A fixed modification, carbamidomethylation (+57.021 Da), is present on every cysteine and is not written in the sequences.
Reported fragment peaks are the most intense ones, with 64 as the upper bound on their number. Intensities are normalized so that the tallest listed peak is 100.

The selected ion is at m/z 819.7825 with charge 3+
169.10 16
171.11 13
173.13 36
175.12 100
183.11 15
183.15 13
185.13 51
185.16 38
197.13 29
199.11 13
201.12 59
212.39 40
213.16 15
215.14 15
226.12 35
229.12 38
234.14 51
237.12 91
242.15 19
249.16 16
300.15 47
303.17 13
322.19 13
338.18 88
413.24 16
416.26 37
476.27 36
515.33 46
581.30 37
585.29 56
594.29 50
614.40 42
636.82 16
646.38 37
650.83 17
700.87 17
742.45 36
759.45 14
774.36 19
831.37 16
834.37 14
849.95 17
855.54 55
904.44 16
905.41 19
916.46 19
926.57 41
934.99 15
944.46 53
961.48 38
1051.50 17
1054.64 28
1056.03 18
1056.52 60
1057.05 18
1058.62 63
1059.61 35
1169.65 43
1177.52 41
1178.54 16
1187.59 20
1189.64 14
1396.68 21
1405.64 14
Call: TYTDRHGLKDLVGELLGIELSK
Probability correct: 0.55
Close rivals: TYTDRHGLKDLVGEILGIELSK [0.20]; TYTDRHGLKDLVGEILGIEISK [0.20]
Explained peaks (best match): y2 234.14 | y4 476.27 | y6 646.38 | y10 1058.62 | b6 774.36 | b7 831.37 | b8 944.46 | b10 1187.59 | b10^2 594.29 | b11^2 650.83 | b15^2 849.95 | b17^2 934.99 | y21-18^2 1169.65 | b10-18^2 585.29 | a2 237.12 | a8 916.46 | int. GEL 300.15 | int. GELL 413.24

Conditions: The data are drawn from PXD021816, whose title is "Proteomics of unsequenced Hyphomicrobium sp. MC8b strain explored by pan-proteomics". Organism of origin: Hyphomicrobium sp. MC8b. Experimental condition: strain: MC8b; material: cells; medium: mineral minimal medium; time: exponential phase; genome: PRJEB40967. The protease here was trypsin. Instrument | Q Exactive HF.